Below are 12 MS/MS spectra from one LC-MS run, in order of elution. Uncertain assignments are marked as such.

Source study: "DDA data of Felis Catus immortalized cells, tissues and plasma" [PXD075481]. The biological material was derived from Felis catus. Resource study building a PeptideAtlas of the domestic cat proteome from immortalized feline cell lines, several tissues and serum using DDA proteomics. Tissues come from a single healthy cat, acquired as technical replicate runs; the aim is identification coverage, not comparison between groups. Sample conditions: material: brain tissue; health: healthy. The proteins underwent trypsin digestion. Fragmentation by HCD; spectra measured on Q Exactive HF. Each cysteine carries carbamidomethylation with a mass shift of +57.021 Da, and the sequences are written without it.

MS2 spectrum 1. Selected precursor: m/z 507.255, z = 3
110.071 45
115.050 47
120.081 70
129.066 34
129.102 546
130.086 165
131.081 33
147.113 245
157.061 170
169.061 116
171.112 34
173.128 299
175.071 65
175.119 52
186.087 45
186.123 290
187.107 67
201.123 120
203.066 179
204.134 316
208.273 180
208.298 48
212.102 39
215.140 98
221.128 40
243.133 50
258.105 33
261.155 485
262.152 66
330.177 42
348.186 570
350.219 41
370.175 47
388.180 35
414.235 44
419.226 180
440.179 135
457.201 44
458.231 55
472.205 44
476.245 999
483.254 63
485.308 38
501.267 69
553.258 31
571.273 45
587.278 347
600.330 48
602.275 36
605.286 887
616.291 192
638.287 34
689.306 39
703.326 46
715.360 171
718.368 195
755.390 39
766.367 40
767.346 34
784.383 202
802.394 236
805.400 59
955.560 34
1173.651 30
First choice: SDGKIDVSIEGASGGK
Confidence in the match: high, 99%
Chemical formula: C62H106N18O26 | Monoisotopic mass: 1518.7526 Da | Explained intensity: 82% | Bonds covered: 13 of 15 | Taxon: Felis catus
What each peak is:
110.071 45 ?
115.050 47 int GG
120.081 70 ?
129.066 34 int GA
129.102 546 y1-H2O
130.086 165 y1-NH3
131.081 33 y3^2+
147.113 245 y1
157.061 170 ?
169.061 116 ?
171.112 34 ?
173.128 299 int SI-CO
175.071 65 a2
175.119 52 ?
186.087 45 ?
186.123 290 y2-H2O
187.107 67 y2-NH3
201.123 120 int SI
203.066 179 b2
204.134 316 y2
208.273 180 ?
208.298 48 ?
212.102 39 ?
215.140 98 int IE-CO
221.128 40 ?
243.133 50 int IE
258.105 33 int EGA
261.155 485 y3
262.152 66 ?
330.177 42 y4-H2O
348.186 570 y4
350.219 41 ?
370.175 47 b4-H2O
388.180 35 b4
414.235 44 int DGKI
419.226 180 y5
440.179 135 ?
457.201 44 ?
458.231 55 y6-H2O
472.205 44 ?
476.245 999 y6
483.254 63 b5-H2O
485.308 38 ?
501.267 69 b5
553.258 31 ?
571.273 45 ?
587.278 347 y7-H2O
600.330 48 ?
602.275 36 ?
605.286 887 y7
616.291 192 b6
638.287 34 ?
689.306 39 ?
703.326 46 ?
715.360 171 b7
718.368 195 y8
755.390 39 ?
766.367 40 ?
767.346 34 ?
784.383 202 b8-H2O
802.394 236 b8
805.400 59 y9
955.560 34 ?
1173.651 30 ?

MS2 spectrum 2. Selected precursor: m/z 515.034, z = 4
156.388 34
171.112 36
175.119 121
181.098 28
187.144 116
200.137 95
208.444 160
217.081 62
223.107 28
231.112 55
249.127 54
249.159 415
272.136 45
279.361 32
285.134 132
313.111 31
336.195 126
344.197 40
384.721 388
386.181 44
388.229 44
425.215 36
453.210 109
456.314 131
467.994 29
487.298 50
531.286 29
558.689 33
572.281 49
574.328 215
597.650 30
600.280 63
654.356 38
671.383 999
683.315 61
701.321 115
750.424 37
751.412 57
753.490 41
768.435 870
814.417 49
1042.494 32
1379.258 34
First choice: LYSEVHFTLAKPPSVVNR
Confidence in the match: fairly high, 90%
Chemical formula: C95H149N25O26 | Monoisotopic mass: 2056.1106 Da | Explained intensity: 74% | Bonds covered: 6 of 17 | Taxon: Felis catus
What each peak is:
156.388 34 ?
171.112 36 ?
175.119 121 y1
181.098 28 ?
187.144 116 ?
200.137 95 int AK
208.444 160 ?
217.081 62 int SE
223.107 28 ?
231.112 55 ?
249.127 54 ?
249.159 415 a2
272.136 45 y2-NH3
279.361 32 ?
285.134 132 int HF
313.111 31 ?
336.195 126 y6^2+
344.197 40 ?
384.721 388 y7^2+
386.181 44 int HFT
388.229 44 y3
425.215 36 ?
453.210 109 int SEVH
456.314 131 ?
467.994 29 ?
487.298 50 y4
531.286 29 ?
558.689 33 ?
572.281 49 ?
574.328 215 y5
597.650 30 ?
600.280 63 ?
654.356 38 y6-NH3
671.383 999 y6
683.315 61 ?
701.321 115 ?
750.424 37 y7-H2O
751.412 57 y7-NH3
753.490 41 ?
768.435 870 y7
814.417 49 ?
1042.494 32 ?
1379.258 34 ?

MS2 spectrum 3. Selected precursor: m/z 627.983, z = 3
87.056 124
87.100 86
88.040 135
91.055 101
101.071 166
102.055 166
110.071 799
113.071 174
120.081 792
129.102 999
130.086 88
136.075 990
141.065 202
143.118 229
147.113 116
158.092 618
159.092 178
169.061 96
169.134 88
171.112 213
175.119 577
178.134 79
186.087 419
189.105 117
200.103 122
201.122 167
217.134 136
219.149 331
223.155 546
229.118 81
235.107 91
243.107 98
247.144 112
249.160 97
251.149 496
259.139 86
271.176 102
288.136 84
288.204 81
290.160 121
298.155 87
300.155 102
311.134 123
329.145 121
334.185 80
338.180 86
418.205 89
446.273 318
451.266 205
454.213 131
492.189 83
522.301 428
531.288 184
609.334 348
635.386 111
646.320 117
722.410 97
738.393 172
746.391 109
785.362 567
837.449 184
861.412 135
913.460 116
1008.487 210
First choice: NAGIEAQVWKPSFCFK
Confidence in the match: fairly high, 90%
Chemical formula: C87H128N22O23S | Monoisotopic mass: 1880.9243 Da | Explained intensity: 36% | Bonds covered: 6 of 15 | Taxon: Felis catus
What each peak is:
87.056 124 a1
87.100 86 ?
88.040 135 ?
91.055 101 ?
101.071 166 Q immonium
102.055 166 E immonium
110.071 799 ?
113.071 174 ?
120.081 792 F immonium
129.102 999 y1-H2O
130.086 88 y1-NH3
136.075 990 ?
141.065 202 ?
143.118 229 ?
147.113 116 y1
158.092 618 a2
159.092 178 W immonium
169.061 96 b2-NH3
169.134 88 ?
171.112 213 ?
175.119 577 ?
178.134 79 ?
186.087 419 b2
189.105 117 ?
200.103 122 ?
201.122 167 ?
217.134 136 ?
219.149 331 ?
223.155 546 ?
229.118 81 ?
235.107 91 ?
243.107 98 b3
247.144 112 ?
249.160 97 ?
251.149 496 ?
259.139 86 ?
271.176 102 ?
288.136 84 ?
288.204 81 ?
290.160 121 ?
298.155 87 ?
300.155 102 int GIE
311.134 123 int EAQ-H2O
329.145 121 int EAQ
334.185 80 ?
338.180 86 b4-H2O
418.205 89 ?
446.273 318 ?
451.266 205 ?
454.213 131 y3
492.189 83 int PSFC
522.301 428 ?
531.288 184 ?
609.334 348 ?
635.386 111 ?
646.320 117 ?
722.410 97 ?
738.393 172 ?
746.391 109 ?
785.362 567 y6
837.449 184 ?
861.412 135 ?
913.460 116 y7
1008.487 210 ?

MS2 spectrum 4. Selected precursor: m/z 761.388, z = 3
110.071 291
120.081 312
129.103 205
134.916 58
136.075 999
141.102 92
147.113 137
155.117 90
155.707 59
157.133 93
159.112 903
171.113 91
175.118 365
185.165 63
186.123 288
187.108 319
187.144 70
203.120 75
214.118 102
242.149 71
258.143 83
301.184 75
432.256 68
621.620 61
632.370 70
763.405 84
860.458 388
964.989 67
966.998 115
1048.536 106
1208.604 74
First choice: SVYSFSARPLAGGEPMSLGSLR
Confidence in the match: fairly high, 90%
Chemical formula: C100H160N28O31S | Monoisotopic mass: 2281.1525 Da | Explained intensity: 68% | Bonds covered: 7 of 21 | Taxon: Felis catus
What each peak is:
110.071 291 ?
120.081 312 F immonium
129.103 205 ?
134.916 58 ?
136.075 999 Y immonium
141.102 92 ?
147.113 137 ?
155.117 90 ?
155.707 59 ?
157.133 93 ?
159.112 903 a2
171.113 91 int LG
175.118 365 y1
185.165 63 ?
186.123 288 ?
187.108 319 b2
187.144 70 ?
203.120 75 ?
214.118 102 ?
242.149 71 int LAG
258.143 83 int SLG
301.184 75 ?
432.256 68 y4
621.620 61 ?
632.370 70 y6
763.405 84 y7
860.458 388 y8
964.989 67 ?
966.998 115 y19^2+
1048.536 106 y20^2+
1208.604 74 ?

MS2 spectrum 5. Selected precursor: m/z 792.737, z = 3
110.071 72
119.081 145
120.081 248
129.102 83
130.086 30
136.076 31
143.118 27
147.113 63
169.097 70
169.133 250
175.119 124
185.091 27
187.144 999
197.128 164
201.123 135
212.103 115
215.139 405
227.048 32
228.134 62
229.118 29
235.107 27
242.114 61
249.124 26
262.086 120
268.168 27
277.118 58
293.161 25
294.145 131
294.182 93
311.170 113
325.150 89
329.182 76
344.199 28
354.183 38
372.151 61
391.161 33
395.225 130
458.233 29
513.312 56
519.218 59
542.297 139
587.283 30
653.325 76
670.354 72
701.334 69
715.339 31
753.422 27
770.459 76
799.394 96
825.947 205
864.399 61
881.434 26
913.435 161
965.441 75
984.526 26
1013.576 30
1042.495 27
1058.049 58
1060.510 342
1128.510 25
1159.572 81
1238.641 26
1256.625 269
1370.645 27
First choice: TCFSMVPAVQQELDTRPQLR
Confidence in the match: fairly high, 90%
Chemical formula: C101H166N30O32S2 | Monoisotopic mass: 2375.1726 Da | Explained intensity: 15% | Bonds covered: 6 of 19
What each peak is:
110.071 72 ?
119.081 145 ?
120.081 248 F immonium
129.102 83 ?
130.086 30 ?
136.076 31 ?
143.118 27 ?
147.113 63 ?
169.097 70 ?
169.133 250 ?
175.119 124 y1
185.091 27 ?
187.144 999 ?
197.128 164 ?
201.123 135 ?
212.103 115 ?
215.139 405 ?
227.048 32 ?
228.134 62 ?
229.118 29 ?
235.107 27 ?
242.114 61 ?
249.124 26 ?
262.086 120 b2
268.168 27 ?
277.118 58 ?
293.161 25 ?
294.145 131 ?
294.182 93 ?
311.170 113 ?
325.150 89 ?
329.182 76 ?
344.199 28 ?
354.183 38 ?
372.151 61 ?
391.161 33 ?
395.225 130 ?
458.233 29 ?
513.312 56 y4
519.218 59 ?
542.297 139 ?
587.283 30 ?
653.325 76 ?
670.354 72 ?
701.334 69 ?
715.339 31 ?
753.422 27 ?
770.459 76 y6
799.394 96 ?
825.947 205 y14^2+
864.399 61 ?
881.434 26 ?
913.435 161 ?
965.441 75 ?
984.526 26 y17^2+
1013.576 30 ?
1042.495 27 ?
1058.049 58 y18^2+
1060.510 342 ?
1128.510 25 ?
1159.572 81 ?
1238.641 26 y10-NH3
1256.625 269 ?
1370.645 27 ?
Apparently also in the isolation window: TLNPVFNEQFTFK, 2+, precursor 792.90. Ions: y1 147.113, b2 215.139, y2 294.182, b3 329.182, y3 395.225, y4 542.297, y5 670.354, y6 799.394, y7 913.435, y8 1060.510, y9 1159.572, y10 1256.625

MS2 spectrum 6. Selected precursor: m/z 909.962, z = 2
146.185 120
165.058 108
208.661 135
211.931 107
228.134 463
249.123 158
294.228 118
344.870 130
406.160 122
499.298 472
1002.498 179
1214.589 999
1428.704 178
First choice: VQYTLPDGSMLDVGPAR
Confidence in the match: fairly high, 90%
Chemical formula: C79H127N21O26S | Monoisotopic mass: 1817.8982 Da | Explained intensity: 70% | Bonds covered: 5 of 16 | Taxon: Felis catus
What each peak is:
146.185 120 ?
165.058 108 ?
208.661 135 ?
211.931 107 ?
228.134 463 b2
249.123 158 ?
294.228 118 ?
344.870 130 ?
406.160 122 ?
499.298 472 y5
1002.498 179 y10
1214.589 999 y12
1428.704 178 y14

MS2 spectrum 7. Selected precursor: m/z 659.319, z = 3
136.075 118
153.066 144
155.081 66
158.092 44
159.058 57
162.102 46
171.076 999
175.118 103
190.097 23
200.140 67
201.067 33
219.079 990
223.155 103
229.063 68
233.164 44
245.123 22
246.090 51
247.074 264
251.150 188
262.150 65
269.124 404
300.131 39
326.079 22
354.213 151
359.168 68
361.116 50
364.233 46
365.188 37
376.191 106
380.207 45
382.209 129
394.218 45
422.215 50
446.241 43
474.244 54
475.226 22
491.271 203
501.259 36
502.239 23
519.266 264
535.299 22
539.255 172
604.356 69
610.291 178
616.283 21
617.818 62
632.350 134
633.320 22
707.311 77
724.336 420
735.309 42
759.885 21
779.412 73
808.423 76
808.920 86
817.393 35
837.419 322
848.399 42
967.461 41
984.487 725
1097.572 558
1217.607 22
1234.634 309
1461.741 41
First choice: DMNPGNLHLFINAYNSR
Confidence in the match: high, 99%
Chemical formula: C86H130N26O26S | Monoisotopic mass: 1974.9370 Da | Explained intensity: 73% | Bonds covered: 14 of 16 | Taxon: Felis catus
What each peak is:
136.075 118 Y immonium
153.066 144 ?
155.081 66 int PG
158.092 44 y1-NH3
159.058 57 ?
162.102 46 ?
171.076 999 ?
175.118 103 y1
190.097 23 ?
200.140 67 ?
201.067 33 ?
219.079 990 a2
223.155 103 int LH-CO
229.063 68 b2-H2O
233.164 44 ?
245.123 22 y2-NH3
246.090 51 int MN
247.074 264 b2
251.150 188 int LH
262.150 65 y2
269.124 404 int NPG
300.131 39 ?
326.079 22 ?
354.213 151 ?
359.168 68 y3-NH3
361.116 50 b3
364.233 46 int LHL
365.188 37 ?
376.191 106 y3
380.207 45 ?
382.209 129 int PGNL
394.218 45 ?
422.215 50 int GNLH
446.241 43 int FINA
474.244 54 ?
475.226 22 ?
491.271 203 ?
501.259 36 ?
502.239 23 ?
519.266 264 int PGNLH
535.299 22 ?
539.255 172 y4
604.356 69 ?
610.291 178 y5
616.283 21 ?
617.818 62 y10^2+
632.350 134 int PGNLHL
633.320 22 ?
707.311 77 y6-NH3
724.336 420 y6
735.309 42 ?
759.885 21 y13^2+
779.412 73 ?
808.423 76 y14^2+
808.920 86 y14^2+ isotope
817.393 35 ?
837.419 322 y7
848.399 42 ?
967.461 41 y8-NH3
984.487 725 y8
1097.572 558 y9
1217.607 22 y10-NH3
1234.634 309 y10
1461.741 41 y12

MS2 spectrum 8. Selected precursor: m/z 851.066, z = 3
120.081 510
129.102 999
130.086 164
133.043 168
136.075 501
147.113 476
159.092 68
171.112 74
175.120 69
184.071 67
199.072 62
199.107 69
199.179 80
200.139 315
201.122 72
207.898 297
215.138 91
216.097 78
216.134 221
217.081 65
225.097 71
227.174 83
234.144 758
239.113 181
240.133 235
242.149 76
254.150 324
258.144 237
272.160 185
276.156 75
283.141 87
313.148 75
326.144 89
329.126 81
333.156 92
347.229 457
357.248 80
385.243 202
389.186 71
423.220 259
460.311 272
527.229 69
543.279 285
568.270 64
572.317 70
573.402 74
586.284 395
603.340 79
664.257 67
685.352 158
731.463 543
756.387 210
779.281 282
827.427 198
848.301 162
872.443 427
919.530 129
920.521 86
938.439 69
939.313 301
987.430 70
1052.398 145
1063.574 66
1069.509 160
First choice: AKDLDPTNMTYMTNQAAVYFEK
Confidence in the match: fairly high, 90%
Chemical formula: C112H171N27O37S2 | Monoisotopic mass: 2550.1771 Da | Explained intensity: 41% | Bonds covered: 9 of 21 | Taxon: Felis catus
What each peak is:
120.081 510 F immonium
129.102 999 y1-H2O
130.086 164 y1-NH3
133.043 168 ?
136.075 501 Y immonium
147.113 476 y1
159.092 68 ?
171.112 74 ?
175.120 69 ?
184.071 67 ?
199.072 62 ?
199.107 69 ?
199.179 80 ?
200.139 315 b2
201.122 72 ?
207.898 297 ?
215.138 91 ?
216.097 78 ?
216.134 221 ?
217.081 65 ?
225.097 71 ?
227.174 83 ?
234.144 758 ?
239.113 181 ?
240.133 235 ?
242.149 76 int AAV
254.150 324 ?
258.144 237 y2-H2O
272.160 185 ?
276.156 75 y2
283.141 87 ?
313.148 75 int PTN
326.144 89 ?
329.126 81 ?
333.156 92 ?
347.229 457 ?
357.248 80 ?
385.243 202 ?
389.186 71 ?
423.220 259 y3
460.311 272 ?
527.229 69 ?
543.279 285 b5
568.270 64 y4-H2O
572.317 70 ?
573.402 74 ?
586.284 395 y4
603.340 79 ?
664.257 67 ?
685.352 158 y5
731.463 543 ?
756.387 210 y6
779.281 282 ?
827.427 198 y7
848.301 162 ?
872.443 427 ?
919.530 129 ?
920.521 86 ?
938.439 69 ?
939.313 301 ?
987.430 70 ?
1052.398 145 ?
1063.574 66 ?
1069.509 160 b10-H2O

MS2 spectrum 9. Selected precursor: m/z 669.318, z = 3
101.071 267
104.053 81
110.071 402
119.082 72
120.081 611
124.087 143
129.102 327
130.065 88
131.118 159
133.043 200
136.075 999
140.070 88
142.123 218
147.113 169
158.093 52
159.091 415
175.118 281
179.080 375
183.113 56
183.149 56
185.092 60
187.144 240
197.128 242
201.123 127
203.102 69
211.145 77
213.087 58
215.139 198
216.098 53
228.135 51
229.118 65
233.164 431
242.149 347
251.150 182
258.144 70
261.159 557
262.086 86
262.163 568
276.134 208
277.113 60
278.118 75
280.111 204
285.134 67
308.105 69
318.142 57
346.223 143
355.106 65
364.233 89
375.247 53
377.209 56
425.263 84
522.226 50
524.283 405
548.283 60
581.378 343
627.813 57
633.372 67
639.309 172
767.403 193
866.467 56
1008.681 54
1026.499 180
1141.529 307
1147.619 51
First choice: LTETCFLDCVKDFTTR
Confidence in the match: high, 99%
Chemical formula: C86H136N22O29S2 | Monoisotopic mass: 2004.9285 Da | Explained intensity: 28% | Bonds covered: 10 of 15 | Taxon: Felis catus
What each peak is:
101.071 267 ?
104.053 81 ?
110.071 402 ?
119.082 72 ?
120.081 611 F immonium
124.087 143 ?
129.102 327 ?
130.065 88 ?
131.118 159 ?
133.043 200 C(cam) immonium
136.075 999 ?
140.070 88 ?
142.123 218 ?
147.113 169 ?
158.093 52 y1-NH3
159.091 415 ?
175.118 281 y1
179.080 375 ?
183.113 56 ?
183.149 56 ?
185.092 60 ?
187.144 240 a2
197.128 242 b2-H2O
201.123 127 ?
203.102 69 ?
211.145 77 ?
213.087 58 ?
215.139 198 b2
216.098 53 ?
228.135 51 ?
229.118 65 ?
233.164 431 ?
242.149 347 ?
251.150 182 ?
258.144 70 ?
261.159 557 ?
262.086 86 ?
262.163 568 ?
276.134 208 ?
277.113 60 ?
278.118 75 ?
280.111 204 ?
285.134 67 ?
308.105 69 ?
318.142 57 ?
346.223 143 ?
355.106 65 ?
364.233 89 ?
375.247 53 ?
377.209 56 y3
425.263 84 ?
522.226 50 ?
524.283 405 y4
548.283 60 ?
581.378 343 ?
627.813 57 y10^2+
633.372 67 ?
639.309 172 y5
767.403 193 y6
866.467 56 y7
1008.681 54 ?
1026.499 180 y8
1141.529 307 y9
1147.619 51 ?

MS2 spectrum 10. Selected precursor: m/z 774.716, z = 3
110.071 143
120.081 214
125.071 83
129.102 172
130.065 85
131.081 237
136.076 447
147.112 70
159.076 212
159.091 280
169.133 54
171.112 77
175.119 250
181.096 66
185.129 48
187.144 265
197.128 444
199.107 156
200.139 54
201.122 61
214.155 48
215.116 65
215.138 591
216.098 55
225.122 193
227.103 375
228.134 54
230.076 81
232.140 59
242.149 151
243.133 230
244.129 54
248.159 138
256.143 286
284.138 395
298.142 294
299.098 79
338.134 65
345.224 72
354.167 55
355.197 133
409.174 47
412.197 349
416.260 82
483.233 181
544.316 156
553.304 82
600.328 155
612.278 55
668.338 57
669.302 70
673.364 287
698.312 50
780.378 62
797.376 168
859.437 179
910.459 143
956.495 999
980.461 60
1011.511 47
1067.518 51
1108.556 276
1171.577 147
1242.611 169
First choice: ELEPEAPWQASQPWEQALGR
Confidence in the match: high, 99%
Chemical formula: C104H152N28O33 | Monoisotopic mass: 2321.1077 Da | Explained intensity: 43% | Bonds covered: 12 of 19 | Taxon: Felis catus
What each peak is:
110.071 143 ?
120.081 214 ?
125.071 83 ?
129.102 172 ?
130.065 85 ?
131.081 237 ?
136.076 447 ?
147.112 70 ?
159.076 212 ?
159.091 280 W immonium
169.133 54 ?
171.112 77 ?
175.119 250 y1
181.096 66 ?
185.129 48 ?
187.144 265 ?
197.128 444 ?
199.107 156 ?
200.139 54 ?
201.122 61 ?
214.155 48 ?
215.116 65 y2-NH3
215.138 591 a2
216.098 55 ?
225.122 193 b2-H2O
227.103 375 ?
228.134 54 ?
230.076 81 ?
232.140 59 y2
242.149 151 int ALG
243.133 230 b2
244.129 54 ?
248.159 138 ?
256.143 286 ?
284.138 395 ?
298.142 294 ?
299.098 79 ?
338.134 65 ?
345.224 72 y3
354.167 55 b3-H2O
355.197 133 ?
409.174 47 ?
412.197 349 int PWQ
416.260 82 y4
483.233 181 int APWQ
544.316 156 y5
553.304 82 ?
600.328 155 ?
612.278 55 int PWEQA
668.338 57 ?
669.302 70 b6
673.364 287 y6
698.312 50 ?
780.378 62 ?
797.376 168 ?
859.437 179 y7
910.459 143 ?
956.495 999 y8
980.461 60 ?
1011.511 47 ?
1067.518 51 y9-NH3
1108.556 276 ?
1171.577 147 y10
1242.611 169 y11

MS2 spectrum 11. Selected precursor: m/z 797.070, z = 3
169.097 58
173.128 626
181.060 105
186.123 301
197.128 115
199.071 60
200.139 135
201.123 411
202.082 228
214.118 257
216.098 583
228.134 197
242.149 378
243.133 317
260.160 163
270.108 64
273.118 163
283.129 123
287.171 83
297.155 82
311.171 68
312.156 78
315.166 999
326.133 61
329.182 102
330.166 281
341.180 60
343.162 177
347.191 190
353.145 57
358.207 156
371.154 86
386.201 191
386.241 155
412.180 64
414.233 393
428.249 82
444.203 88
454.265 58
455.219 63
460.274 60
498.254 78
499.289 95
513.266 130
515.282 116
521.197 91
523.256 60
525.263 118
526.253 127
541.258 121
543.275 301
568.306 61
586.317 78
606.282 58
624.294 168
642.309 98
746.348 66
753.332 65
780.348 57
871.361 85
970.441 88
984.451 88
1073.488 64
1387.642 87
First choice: SLNVEPDGTGLTCSLASNIISQL
Confidence in the match: fairly high, 90%
Chemical formula: C100H169N27O38S | Monoisotopic mass: 2388.1843 Da | Explained intensity: 74% | Bonds covered: 8 of 22 | Taxon: Felis catus
What each peak is:
169.097 58 ?
173.128 626 a2
181.060 105 ?
186.123 301 int NV-CO
197.128 115 ?
199.071 60 ?
200.139 135 int LN-CO
201.123 411 b2
202.082 228 int SN
214.118 257 int NV
216.098 583 int SQ
228.134 197 int LN
242.149 378 y2-H2O
243.133 317 y2-NH3
260.160 163 y2
270.108 64 int PDG
273.118 163 int ASN
283.129 123 ?
287.171 83 a3
297.155 82 b3-H2O
311.171 68 ?
312.156 78 ?
315.166 999 b3
326.133 61 ?
329.182 102 y3-H2O
330.166 281 y3-NH3
341.180 60 ?
343.162 177 int NVE
347.191 190 y3
353.145 57 ?
358.207 156 ?
371.154 86 int PDGT
386.201 191 int LASN
386.241 155 a4
412.180 64 ?
414.233 393 b4
428.249 82 int SNII
444.203 88 ?
454.265 58 ?
455.219 63 ?
460.274 60 y4
498.254 78 ?
499.289 95 ?
513.266 130 ?
515.282 116 a5
521.197 91 ?
523.256 60 ?
525.263 118 b5-H2O
526.253 127 b5-NH3
541.258 121 int PDGTGL
543.275 301 b5
568.306 61 ?
586.317 78 ?
606.282 58 ?
624.294 168 ?
642.309 98 ?
746.348 66 ?
753.332 65 ?
780.348 57 ?
871.361 85 ?
970.441 88 b10
984.451 88 ?
1073.488 64 ?
1387.642 87 ?

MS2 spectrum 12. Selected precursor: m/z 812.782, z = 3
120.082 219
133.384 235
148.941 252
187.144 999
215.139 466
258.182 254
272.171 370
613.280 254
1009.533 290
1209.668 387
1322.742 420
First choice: TLLEGSGLETILSIIHSSLAEPR
Confidence in the match: low, 60%
What each peak is:
120.082 219 ?
133.384 235 ?
148.941 252 ?
187.144 999 a2
215.139 466 b2
258.182 254 ?
272.171 370 y2
613.280 254 ?
1009.533 290 y9
1209.668 387 y11
1322.742 420 y12